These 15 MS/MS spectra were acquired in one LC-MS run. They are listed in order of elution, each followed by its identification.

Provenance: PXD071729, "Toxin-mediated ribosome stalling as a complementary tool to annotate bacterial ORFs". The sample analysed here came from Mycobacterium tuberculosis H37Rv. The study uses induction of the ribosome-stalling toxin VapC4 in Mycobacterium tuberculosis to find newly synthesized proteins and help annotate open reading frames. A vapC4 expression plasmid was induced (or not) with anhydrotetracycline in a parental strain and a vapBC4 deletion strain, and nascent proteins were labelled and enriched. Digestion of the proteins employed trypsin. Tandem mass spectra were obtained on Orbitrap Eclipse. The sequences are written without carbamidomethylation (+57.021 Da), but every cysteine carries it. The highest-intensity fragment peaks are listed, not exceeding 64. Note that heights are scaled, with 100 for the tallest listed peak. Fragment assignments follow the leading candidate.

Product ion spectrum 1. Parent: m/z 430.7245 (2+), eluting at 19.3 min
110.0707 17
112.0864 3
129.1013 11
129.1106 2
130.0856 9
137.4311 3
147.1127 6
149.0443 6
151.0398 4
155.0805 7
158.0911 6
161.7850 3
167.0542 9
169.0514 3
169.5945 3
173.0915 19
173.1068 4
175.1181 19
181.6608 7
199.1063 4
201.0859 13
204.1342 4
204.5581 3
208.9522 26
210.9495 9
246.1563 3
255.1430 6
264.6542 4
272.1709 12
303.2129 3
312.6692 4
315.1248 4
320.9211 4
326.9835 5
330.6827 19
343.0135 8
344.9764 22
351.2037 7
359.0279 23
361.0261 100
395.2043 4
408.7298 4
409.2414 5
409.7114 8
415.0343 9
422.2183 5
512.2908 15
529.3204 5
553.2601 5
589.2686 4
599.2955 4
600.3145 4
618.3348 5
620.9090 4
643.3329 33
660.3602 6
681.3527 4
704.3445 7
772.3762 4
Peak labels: 175.1181 is y1, 272.1709 is y2, 529.3204 is y4, 660.3602 is y5, 330.6827 is y5^2, 395.2043 is y6^2, 201.0859 is b2, 589.2686 is b5, 158.0911 is y1-NH3, 255.1430 is y2-NH3, 512.2908 is y4-NH3, 643.3329 is y5-NH3, 772.3762 is y6-NH3, 173.0915 is a2, 112.0864 is Imm-R-NH3
Matches:
1) AEMTRPR, very high
Mods: none
Cleavages seen: 5 of 6
Residues whose order the peaks leave open: T4-R5

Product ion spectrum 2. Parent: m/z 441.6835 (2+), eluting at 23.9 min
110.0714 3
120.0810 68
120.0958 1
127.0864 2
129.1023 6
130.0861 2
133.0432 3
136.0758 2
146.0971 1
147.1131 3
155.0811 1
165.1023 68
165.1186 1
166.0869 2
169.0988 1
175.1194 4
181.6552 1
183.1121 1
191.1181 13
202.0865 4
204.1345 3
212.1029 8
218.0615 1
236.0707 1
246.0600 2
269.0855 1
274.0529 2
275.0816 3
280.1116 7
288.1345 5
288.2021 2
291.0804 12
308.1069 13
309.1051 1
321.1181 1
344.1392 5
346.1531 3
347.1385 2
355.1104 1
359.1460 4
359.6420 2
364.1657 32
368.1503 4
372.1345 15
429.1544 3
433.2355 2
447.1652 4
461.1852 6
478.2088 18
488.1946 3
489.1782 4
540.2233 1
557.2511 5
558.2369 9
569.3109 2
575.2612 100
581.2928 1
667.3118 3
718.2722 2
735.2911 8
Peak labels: 147.1131 is y1, 204.1345 is y2, 364.1657 is y3, 478.2088 is y4, 575.2612 is y5, 288.1345 is y5^2, 735.2911 is y6, 368.1503 is y6^2, 308.1069 is b2, 129.1023 is y1-H2O, 130.0861 is y1-NH3, 346.1531 is y3-H2O, 347.1385 is y3-NH3, 461.1852 is y4-NH3, 558.2369 is y5-NH3, 718.2722 is y6-NH3, 280.1116 is a2, 212.1029 is int(PN), 218.0615 is int(CG), 275.0816 is int(NC), 372.1345 is int(CPN), 429.1544 is int(PNCG), 120.0810 is Imm-F, 133.0432 is Imm-C(cam)
Matches:
1) FCPNCGK, very high
Mods: only the fixed ones
Cleavages seen: 6 of 6
Residues whose order the peaks leave open: none

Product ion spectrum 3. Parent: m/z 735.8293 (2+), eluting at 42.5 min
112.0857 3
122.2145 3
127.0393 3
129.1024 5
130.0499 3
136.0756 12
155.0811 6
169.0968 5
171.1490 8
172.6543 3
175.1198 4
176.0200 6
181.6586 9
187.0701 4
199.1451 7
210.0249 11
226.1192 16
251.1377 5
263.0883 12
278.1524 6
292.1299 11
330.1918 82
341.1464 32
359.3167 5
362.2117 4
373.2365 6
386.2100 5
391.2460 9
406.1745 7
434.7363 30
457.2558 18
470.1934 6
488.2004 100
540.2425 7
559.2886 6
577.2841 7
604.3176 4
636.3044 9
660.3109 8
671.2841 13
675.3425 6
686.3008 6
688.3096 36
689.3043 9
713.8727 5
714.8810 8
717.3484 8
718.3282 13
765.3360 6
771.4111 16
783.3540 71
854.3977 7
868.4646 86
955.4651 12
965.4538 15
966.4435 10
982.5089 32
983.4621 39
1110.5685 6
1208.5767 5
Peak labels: 263.0883 is y2, 488.2004 is y5, 686.3008 is y7, 783.3540 is y8, 854.3977 is y9, 688.3096 is b6, 983.4621 is b9, 1208.5767 is b12, 130.0499 is y1-H2O, 470.1934 is y5-H2O, 765.3360 is y8-H2O, 226.1192 is b2-NH3, 341.1464 is b3-NH3, 671.2841 is b6-NH3, 965.4538 is b9-H2O, 966.4435 is b9-NH3, 660.3109 is a6, 955.4651 is a9, 155.0811 is int(PG), 169.0968 is int(AP), 187.0701 is int(AD)
Matches:
1) KNDMQAPPTPGADE, high
Mods: none
Cleavages seen: 5 of 13
Residues whose order the peaks leave open: K1-Q5, P8-T9, P10-A12, D13-E14
Looks chimeric with: VVYQNPPAGTGVNR (2+, m/z 736.39): 175.1198 is y1, 199.1451 is b2, 771.4111 is y8, 868.4646 is y9, 982.5089 is y10, 1110.5685 is y11

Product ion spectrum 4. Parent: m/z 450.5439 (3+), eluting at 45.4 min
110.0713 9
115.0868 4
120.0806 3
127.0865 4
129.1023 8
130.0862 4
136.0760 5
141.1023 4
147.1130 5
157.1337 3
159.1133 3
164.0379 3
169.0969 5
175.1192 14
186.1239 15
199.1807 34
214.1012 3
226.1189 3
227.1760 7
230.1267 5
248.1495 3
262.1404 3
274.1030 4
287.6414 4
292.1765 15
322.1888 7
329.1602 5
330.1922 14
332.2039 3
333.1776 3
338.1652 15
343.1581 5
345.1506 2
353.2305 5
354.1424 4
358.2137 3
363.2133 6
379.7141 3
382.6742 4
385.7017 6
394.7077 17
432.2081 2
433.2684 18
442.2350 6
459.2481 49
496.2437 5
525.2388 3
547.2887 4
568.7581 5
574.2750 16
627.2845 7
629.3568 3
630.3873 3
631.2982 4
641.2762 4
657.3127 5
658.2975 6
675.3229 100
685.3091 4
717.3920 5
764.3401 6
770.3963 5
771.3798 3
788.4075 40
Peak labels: 147.1130 is y1, 262.1404 is y2, 333.1776 is y3, 496.2437 is y4, 627.2845 is y5, 764.3401 is y6, 382.6742 is y6^2, 432.2081 is y7^2, 525.2388 is y9^2, 568.7581 is y10^2, 129.1023 is y1-H2O, 130.0862 is y1-NH3, 186.1239 is a2, 110.0713 is Imm-H, 136.0760 is Imm-Y
Matches:
1) NVSGEVHMYADK, high
Mods: none
Cleavages seen: 9 of 11
Residues whose order the peaks leave open: N1-V2, G4-E5

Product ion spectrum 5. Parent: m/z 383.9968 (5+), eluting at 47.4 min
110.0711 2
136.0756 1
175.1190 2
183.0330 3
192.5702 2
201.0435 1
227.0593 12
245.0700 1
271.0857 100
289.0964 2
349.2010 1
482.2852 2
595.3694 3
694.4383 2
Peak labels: 175.1190 is y1, 482.2852 is y4, 595.3694 is y5, 694.4383 is y6, 110.0711 is Imm-H, 136.0756 is Imm-Y
Matches:
1) VAAENGHENYHVLGLHR, high
Mods: none
Cleavages seen: 4 of 16
Residues whose order the peaks leave open: V1-H11, G14-H16

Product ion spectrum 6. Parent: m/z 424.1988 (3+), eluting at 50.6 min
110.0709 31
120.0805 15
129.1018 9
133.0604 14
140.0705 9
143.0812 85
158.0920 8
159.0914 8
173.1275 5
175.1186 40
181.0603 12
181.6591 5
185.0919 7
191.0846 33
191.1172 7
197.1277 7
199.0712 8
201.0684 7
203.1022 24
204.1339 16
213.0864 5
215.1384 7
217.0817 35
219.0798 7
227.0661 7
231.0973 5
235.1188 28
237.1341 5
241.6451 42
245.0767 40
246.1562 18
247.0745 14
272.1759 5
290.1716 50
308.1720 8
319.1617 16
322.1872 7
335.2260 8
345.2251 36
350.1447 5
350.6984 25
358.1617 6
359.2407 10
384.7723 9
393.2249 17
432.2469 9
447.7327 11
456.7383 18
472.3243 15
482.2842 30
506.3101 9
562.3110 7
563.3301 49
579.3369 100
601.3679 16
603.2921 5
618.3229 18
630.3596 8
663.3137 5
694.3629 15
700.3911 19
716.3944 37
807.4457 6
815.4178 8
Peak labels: 175.1186 is y1, 322.1872 is y2, 393.2249 is y3, 506.3101 is y4, 563.3301 is y5, 700.3911 is y6, 350.6984 is y6^2, 815.4178 is y7, 456.7383 is y8^2, 158.0920 is y1-NH3, 447.7327 is y8-H2O^2, 227.0661 is b2-NH3, 308.1720 is int(HGL), 350.1447 is int(PDH), 110.0709 is Imm-H, 120.0805 is Imm-F
Matches:
1) DQDPDHGLAFR, very high
Mods: none
Cleavages seen: 8 of 10
Residues whose order the peaks leave open: D1-D3
Looks chimeric with: SMDELDPHVAR (3+, m/z 423.87): 219.0798 is b2, 246.1562 is y2, 345.2251 is y3, 482.2842 is y4, 579.3369 is y5, 694.3629 is y6, 807.4457 is y7

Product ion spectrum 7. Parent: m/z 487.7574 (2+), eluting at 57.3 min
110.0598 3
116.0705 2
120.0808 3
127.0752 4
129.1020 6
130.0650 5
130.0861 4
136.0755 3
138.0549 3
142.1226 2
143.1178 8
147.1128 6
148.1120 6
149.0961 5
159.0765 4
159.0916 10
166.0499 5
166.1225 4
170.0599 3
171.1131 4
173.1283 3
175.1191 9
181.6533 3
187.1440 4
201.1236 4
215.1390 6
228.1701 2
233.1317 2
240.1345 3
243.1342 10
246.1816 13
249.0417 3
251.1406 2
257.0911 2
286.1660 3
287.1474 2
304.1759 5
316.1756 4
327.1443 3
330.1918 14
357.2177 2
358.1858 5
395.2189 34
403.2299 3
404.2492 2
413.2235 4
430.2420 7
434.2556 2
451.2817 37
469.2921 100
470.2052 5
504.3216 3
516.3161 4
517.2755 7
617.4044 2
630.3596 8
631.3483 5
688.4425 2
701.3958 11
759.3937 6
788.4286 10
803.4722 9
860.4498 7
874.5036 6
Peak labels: 175.1191 is y1, 430.2420 is y4, 517.2755 is y5, 630.3596 is y6, 701.3958 is y7, 788.4286 is y8, 327.1443 is b3-H2O, 159.0916 is Imm-W
Matches:
1) WSALSPTGR, high
Mods: none
Cleavages seen: 6 of 8
Residues whose order the peaks leave open: P6-G8

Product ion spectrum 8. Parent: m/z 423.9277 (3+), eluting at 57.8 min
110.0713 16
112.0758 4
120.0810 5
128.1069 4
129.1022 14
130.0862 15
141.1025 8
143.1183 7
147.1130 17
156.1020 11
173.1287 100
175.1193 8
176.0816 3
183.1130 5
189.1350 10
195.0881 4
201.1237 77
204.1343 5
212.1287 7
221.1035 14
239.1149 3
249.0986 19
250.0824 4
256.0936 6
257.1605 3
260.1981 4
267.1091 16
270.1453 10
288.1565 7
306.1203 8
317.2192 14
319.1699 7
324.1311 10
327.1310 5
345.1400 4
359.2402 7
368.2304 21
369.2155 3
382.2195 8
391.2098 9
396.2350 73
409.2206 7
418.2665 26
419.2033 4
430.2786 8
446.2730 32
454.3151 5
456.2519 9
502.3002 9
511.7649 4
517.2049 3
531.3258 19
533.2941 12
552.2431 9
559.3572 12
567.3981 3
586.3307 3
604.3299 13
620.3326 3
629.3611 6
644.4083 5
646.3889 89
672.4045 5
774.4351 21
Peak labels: 147.1130 is y1, 204.1343 is y2, 317.2192 is y3, 502.3002 is y5, 672.4045 is y7, 129.1022 is b2^2, 130.0862 is y1-NH3, 120.0810 is Imm-F
Matches:
1) KKPPFGIGQIGK, high
Mods: none
Cleavages seen: 6 of 11
Residues whose order the peaks leave open: P3-F5, G6-I7, G8-Q9
Looks chimeric with: DIEHGIADTGIK (3+, m/z 423.56): 260.1981 is y2, 418.2665 is y4, 533.2941 is y5, 552.2431 is b5, 604.3299 is y6, 774.4351 is y8

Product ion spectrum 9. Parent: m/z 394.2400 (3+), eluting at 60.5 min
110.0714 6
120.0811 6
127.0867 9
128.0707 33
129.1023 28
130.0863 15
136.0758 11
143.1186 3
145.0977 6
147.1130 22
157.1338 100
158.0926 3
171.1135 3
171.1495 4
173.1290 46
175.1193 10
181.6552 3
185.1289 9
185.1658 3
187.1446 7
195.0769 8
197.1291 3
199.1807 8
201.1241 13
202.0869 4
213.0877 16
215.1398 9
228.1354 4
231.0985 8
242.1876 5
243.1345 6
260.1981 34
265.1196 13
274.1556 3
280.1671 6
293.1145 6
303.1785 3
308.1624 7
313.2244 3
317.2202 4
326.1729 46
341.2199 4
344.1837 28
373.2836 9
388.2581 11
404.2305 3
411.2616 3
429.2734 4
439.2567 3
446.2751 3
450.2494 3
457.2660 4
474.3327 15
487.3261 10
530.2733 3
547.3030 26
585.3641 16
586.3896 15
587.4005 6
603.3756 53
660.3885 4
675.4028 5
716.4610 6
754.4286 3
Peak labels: 147.1130 is y1, 754.4286 is y8, 215.1398 is b2, 129.1023 is y1-H2O, 130.0863 is y1-NH3, 197.1291 is b2-H2O, 187.1446 is a2, 110.0714 is Imm-H
Matches:
1) ITVLLGHSGVGK, high
Mods: none
Cleavages seen: 3 of 11
Residues whose order the peaks leave open: I1-T2, V3-L4, L5-G11

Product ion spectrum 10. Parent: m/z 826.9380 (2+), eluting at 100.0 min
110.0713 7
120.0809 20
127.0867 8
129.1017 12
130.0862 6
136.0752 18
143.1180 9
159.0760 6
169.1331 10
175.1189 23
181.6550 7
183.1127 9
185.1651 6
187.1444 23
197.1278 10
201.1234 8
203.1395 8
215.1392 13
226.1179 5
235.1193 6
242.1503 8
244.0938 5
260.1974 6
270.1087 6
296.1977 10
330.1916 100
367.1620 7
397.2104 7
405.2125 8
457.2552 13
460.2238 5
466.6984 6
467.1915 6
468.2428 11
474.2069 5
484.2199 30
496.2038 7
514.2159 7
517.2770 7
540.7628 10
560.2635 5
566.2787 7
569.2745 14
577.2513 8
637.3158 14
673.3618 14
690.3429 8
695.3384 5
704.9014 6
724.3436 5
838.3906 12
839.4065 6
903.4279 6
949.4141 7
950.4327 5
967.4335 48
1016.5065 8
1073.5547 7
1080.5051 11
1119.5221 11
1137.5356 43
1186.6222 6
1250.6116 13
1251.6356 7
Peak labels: 203.1395 is y2, 235.1193 is b2, 566.2787 is b5, 637.3158 is b6, 724.3436 is b7, 838.3906 is b8, 967.4335 is b9, 484.2199 is b9^2, 1080.5051 is b10, 540.7628 is b10^2, 1137.5356 is b11, 569.2745 is b11^2, 1250.6116 is b12, 903.4279 is b9-CH4SO, 949.4141 is b9-H2O, 1119.5221 is b11-H2O, 560.2635 is b11-H2O^2, 1186.6222 is b12-CH4SO, 110.0713 is Imm-H
Matches:
1) HPM(ox)LAASNELGLVTLA, very high
Mods: oxidation on M3
Cleavages seen: 10 of 15
Residues whose order the peaks leave open: H1-P2, M3-A5, V13-T14, L15-A16

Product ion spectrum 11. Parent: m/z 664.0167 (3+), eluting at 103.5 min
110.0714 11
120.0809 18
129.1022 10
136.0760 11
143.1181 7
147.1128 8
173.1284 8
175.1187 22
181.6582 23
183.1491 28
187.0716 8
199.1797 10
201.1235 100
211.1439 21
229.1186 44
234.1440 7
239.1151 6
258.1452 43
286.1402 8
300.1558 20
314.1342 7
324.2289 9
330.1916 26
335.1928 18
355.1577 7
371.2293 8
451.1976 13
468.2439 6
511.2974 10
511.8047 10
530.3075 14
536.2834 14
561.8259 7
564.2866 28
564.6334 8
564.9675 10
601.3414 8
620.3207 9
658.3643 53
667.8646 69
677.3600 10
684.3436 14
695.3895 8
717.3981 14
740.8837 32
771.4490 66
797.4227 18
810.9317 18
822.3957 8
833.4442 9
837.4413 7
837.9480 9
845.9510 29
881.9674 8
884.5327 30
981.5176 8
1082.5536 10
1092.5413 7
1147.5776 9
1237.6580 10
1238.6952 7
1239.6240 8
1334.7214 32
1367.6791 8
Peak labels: 147.1128 is y1, 234.1440 is y2, 335.1928 is y3, 822.3957 is y7, 1092.5413 is y9, 1239.6240 is y10, 620.3207 is y10^2, 1367.6791 is y11, 684.3436 is y11^2, 740.8837 is y12^2, 797.4227 is y13^2, 845.9510 is y14^2, 229.1186 is b2, 300.1558 is b3, 129.1022 is y1-H2O, 837.4413 is y14-NH3^2, 201.1235 is a2, 324.2289 is int(PLL), 120.0809 is Imm-F, 837.9480 is y14-NH3^2+i
Matches:
1) DLAPLLQFNRPQFDTSK, very high
Mods: none
Cleavages seen: 11 of 16
Residues whose order the peaks leave open: D1-L2, N9-R10, P11-D14
Looks chimeric with: SGLLDAVPDTHLLGAGAINR (3+, m/z 664.03): 175.1187 is y1, 258.1452 is b3, 371.2293 is b4, 530.3075 is y5, 601.3414 is y6, 658.3643 is y7, 771.4490 is y8, 884.5327 is y9, 1334.7214 is y13

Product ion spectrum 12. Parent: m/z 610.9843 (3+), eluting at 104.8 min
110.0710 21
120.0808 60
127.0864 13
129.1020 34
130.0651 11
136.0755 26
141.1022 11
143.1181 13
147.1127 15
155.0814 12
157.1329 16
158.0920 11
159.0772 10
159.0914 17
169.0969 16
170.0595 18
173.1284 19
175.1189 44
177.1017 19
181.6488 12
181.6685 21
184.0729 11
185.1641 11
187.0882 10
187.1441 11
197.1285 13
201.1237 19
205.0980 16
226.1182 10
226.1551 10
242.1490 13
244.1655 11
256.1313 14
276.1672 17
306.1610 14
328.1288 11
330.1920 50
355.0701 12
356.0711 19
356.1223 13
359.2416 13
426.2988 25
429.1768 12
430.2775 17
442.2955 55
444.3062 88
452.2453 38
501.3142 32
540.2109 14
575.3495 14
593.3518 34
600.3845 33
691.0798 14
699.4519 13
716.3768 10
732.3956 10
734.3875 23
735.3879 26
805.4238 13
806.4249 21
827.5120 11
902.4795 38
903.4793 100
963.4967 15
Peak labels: 175.1189 is y1, 359.2416 is y3, 430.2775 is y4, 501.3142 is y5, 600.3845 is y6, 699.4519 is y7, 827.5120 is y9, 159.0772 is b2, 158.0920 is y1-NH3, 735.3879 is y16-NH3^2
Matches:
1) SAGELDAM(ox)AAAGAVVAAALR, high
Mods: oxidation on M8
Cleavages seen: 8 of 19
Residues whose order the peaks leave open: S1-A2, G3-A11, G12-A13, A18-L19

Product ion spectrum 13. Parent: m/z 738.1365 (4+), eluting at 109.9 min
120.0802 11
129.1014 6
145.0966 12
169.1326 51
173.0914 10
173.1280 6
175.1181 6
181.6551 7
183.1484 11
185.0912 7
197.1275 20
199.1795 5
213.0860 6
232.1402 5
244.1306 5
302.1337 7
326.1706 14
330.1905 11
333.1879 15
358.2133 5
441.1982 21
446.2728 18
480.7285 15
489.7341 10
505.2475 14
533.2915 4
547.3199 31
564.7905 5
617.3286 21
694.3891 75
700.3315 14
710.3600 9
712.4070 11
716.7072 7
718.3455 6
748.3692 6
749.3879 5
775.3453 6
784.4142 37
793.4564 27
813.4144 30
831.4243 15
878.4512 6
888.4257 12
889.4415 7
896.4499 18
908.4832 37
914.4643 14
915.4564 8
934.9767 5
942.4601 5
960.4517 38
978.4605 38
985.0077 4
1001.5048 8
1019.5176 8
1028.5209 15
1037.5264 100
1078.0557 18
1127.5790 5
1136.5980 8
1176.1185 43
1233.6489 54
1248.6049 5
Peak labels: 175.1181 is y1, 533.2915 is y4, 985.0077 is y17^2, 1028.5209 is y18^2, 1078.0557 is y19^2, 1127.5790 is y20^2, 1176.1185 is y21^2, 784.4142 is y21^3, 173.0914 is b2, 302.1337 is b3, 1019.5176 is y18-H2O^2, 145.0966 is a2, 120.0802 is Imm-F
Matches:
1) TAESPIPVVSTAFRPIDANELAHNPFR, high
Mods: none
Cleavages seen: 9 of 26
Residues whose order the peaks leave open: T1-A2, S4-I6, T11-H23, N24-F26

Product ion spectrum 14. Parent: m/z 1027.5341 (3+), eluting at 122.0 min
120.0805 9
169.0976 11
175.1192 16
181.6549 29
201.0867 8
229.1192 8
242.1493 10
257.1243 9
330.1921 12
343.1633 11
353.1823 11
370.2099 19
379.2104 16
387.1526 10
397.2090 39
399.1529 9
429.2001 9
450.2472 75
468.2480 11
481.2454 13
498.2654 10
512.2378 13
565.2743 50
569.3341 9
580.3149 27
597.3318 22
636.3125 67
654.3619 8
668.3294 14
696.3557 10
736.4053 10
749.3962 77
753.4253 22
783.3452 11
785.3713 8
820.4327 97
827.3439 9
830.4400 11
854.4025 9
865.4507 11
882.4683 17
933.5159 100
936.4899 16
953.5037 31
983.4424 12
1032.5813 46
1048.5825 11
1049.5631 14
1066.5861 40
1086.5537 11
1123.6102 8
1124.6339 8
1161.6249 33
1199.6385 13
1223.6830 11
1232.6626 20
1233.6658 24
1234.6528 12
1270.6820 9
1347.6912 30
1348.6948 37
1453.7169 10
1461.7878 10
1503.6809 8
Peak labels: 175.1192 is y1, 379.2104 is y3, 450.2472 is y4, 565.2743 is y5, 636.3125 is y6, 749.3962 is y7, 820.4327 is y8, 933.5159 is y9, 1032.5813 is y10, 1161.6249 is y11, 1232.6626 is y12, 1347.6912 is y13, 242.1493 is b2, 370.2099 is b3, 498.2654 is b4, 597.3318 is b5, 654.3619 is b6, 753.4253 is b7, 882.4683 is b8, 953.5037 is b9, 1066.5861 is b10, 1123.6102 is b11, 353.1823 is b3-NH3, 481.2454 is b4-NH3, 580.3149 is b5-NH3, 736.4053 is b7-NH3, 865.4507 is b8-NH3, 936.4899 is b9-NH3, 1048.5825 is b10-H2O, 1049.5631 is b10-NH3, 169.0976 is int(PA), 201.0867 is int(EA), 229.1192 is int(VE), 257.1243 is int(QQ), 387.1526 is int(GVDD), 397.2090 is int(DPAL), 399.1529 is int(DDPA), 429.2001 is int(LDAE), 468.2480 is int(PALDA), 120.0805 is Imm-F, 1233.6658 is y12+i, 1348.6948 is y13+i
Matches:
1) QLQQVGVEAIGVDDPALDAEVIAIADAGFR, very high
Mods: none
Cleavages seen: 22 of 29
Residues whose order the peaks leave open: Q1-L2, V12-L17, G28-F29

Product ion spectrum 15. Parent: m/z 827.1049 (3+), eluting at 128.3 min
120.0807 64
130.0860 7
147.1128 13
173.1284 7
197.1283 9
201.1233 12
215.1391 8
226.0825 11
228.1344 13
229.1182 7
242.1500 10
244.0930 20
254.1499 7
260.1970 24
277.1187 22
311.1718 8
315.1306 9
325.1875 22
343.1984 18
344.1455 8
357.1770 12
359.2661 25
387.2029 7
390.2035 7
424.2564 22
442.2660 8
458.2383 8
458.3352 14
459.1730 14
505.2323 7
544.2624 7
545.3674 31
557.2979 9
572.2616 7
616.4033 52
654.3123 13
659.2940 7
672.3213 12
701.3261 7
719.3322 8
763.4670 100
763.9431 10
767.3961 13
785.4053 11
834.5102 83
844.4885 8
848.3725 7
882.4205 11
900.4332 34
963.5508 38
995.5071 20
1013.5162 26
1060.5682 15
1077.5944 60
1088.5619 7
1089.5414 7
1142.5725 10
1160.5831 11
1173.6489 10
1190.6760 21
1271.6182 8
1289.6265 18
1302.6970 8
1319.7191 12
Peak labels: 147.1128 is y1, 260.1970 is y2, 359.2661 is y3, 458.3352 is y4, 545.3674 is y5, 616.4033 is y6, 763.4670 is y7, 834.5102 is y8, 963.5508 is y9, 1077.5944 is y10, 1190.6760 is y11, 1319.7191 is y12, 242.1500 is b3, 343.1984 is b4, 442.2660 is b5, 557.2979 is b6, 672.3213 is b7, 785.4053 is b8, 900.4332 is b9, 1013.5162 is b10, 1160.5831 is b11, 1289.6265 is b12, 130.0860 is y1-NH3, 1060.5682 is y10-NH3, 1173.6489 is y11-NH3, 1302.6970 is y12-NH3, 325.1875 is b4-H2O, 424.2564 is b5-H2O, 654.3123 is b7-H2O, 767.3961 is b8-H2O, 882.4205 is b9-H2O, 995.5071 is b10-H2O, 1142.5725 is b11-H2O, 1271.6182 is b12-H2O, 173.1284 is int(TV-CO), 197.1283 is int(LT-H2O), 201.1233 is int(TV), 215.1391 is int(LT), 226.0825 is int(NE-H2O), 228.1344 is int(LN), 229.1182 is int(DI), 244.0930 is int(NE), 277.1187 is int(FE), 315.1306 is int(NEA), 344.1455 is int(DDI), 357.1770 is int(ELN), 390.2035 is int(LFE), 459.1730 is int(DDID), 505.2323 is int(DLFE), 120.0807 is Imm-F
Matches:
1) AGLTVDDIDLFELNEAFASVVLK, very high
Mods: none
Cleavages seen: 20 of 22
Residues whose order the peaks leave open: A1-L3